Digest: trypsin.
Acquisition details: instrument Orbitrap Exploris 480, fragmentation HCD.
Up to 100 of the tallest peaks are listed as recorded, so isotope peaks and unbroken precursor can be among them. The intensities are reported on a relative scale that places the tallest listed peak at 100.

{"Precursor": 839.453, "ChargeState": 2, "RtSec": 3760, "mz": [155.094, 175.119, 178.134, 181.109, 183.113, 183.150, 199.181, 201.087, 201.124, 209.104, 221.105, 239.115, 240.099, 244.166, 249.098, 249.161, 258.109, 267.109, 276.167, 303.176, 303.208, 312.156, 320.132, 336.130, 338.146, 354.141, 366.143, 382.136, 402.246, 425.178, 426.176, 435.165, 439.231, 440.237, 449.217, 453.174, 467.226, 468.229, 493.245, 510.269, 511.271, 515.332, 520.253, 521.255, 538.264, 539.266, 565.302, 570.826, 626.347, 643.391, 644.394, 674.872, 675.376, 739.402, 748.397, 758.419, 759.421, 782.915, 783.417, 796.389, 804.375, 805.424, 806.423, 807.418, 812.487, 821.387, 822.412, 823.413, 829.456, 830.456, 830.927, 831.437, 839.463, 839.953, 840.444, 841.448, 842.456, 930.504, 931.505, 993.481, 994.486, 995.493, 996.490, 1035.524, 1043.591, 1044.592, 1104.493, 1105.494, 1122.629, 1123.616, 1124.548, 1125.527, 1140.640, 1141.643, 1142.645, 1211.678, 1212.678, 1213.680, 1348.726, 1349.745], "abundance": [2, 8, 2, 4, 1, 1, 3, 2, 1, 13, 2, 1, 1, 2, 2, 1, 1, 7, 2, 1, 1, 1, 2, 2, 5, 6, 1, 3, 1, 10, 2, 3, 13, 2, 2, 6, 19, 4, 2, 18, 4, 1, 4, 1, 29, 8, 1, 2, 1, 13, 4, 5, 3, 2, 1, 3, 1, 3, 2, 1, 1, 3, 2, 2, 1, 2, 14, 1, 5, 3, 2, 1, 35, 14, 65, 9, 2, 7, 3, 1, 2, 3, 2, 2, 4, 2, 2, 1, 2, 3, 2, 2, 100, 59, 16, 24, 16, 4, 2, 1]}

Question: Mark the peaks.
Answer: 175.119 y1, 303.176 y2, 402.246 y3, 515.332 y4, 643.391 y5, 758.419 y6, 829.456 y7, 930.504 y8, 1043.591 y9, 1140.640 y10, 570.826 y10^2+, 1211.678 y11, 1348.726 y12, 674.872 y12^2+, 782.915 y14^2+, 201.124 b2, 467.226 b4, 538.264 b5, 748.397 b7, 1035.524 b10, 1122.629 y10-H2O, 1123.616 y10-NH3, 183.113 b2-H2O, 312.156 b3-H2O, 449.217 b4-H2O, 520.253 b5-H2O, 439.231 a4, 510.269 a5, 181.109 HA-CO internal, 209.104 HA internal, 239.115 EH-CO internal, 249.098 EH-H2O internal, 267.109 EH internal, 336.130 SEH-H2O internal, 338.146 EHA internal, 354.141 SEH internal, 425.178 SEHA internal, 440.237 a4 iso1, 468.229 b4 iso1, 511.271 a5 iso1, 521.255 b5-H2O iso1, 539.266 b5 iso1, 644.394 y5 iso1, 675.376 y12^2+ iso1, 759.421 y6 iso1, 783.417 y14^2+ iso1, 830.456 y7 iso1, 931.505 y8 iso1, 1044.592 y9 iso1, 1141.643 y10 iso1, 1142.645 y10 iso2, 1212.678 y11 iso1, 1213.680 y11 iso2

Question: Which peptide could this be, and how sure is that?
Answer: ISEHAPLTADQLVQR
Confidence: 0.99

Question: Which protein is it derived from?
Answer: Aromatic amino acid beta-eliminating lyase/threonine aldolase domain-containing protein (A0A8R2AQI7), residues 294 to 308; number of other genes with the same peptide: 1.

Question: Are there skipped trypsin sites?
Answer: Missed cleavages: none.

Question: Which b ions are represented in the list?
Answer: b2, b4, b5, b7 and b10.

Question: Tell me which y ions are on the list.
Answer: y1, y2, y3, y4, y5, y6, y7, y8, y9, y10, y11, y12 and y14.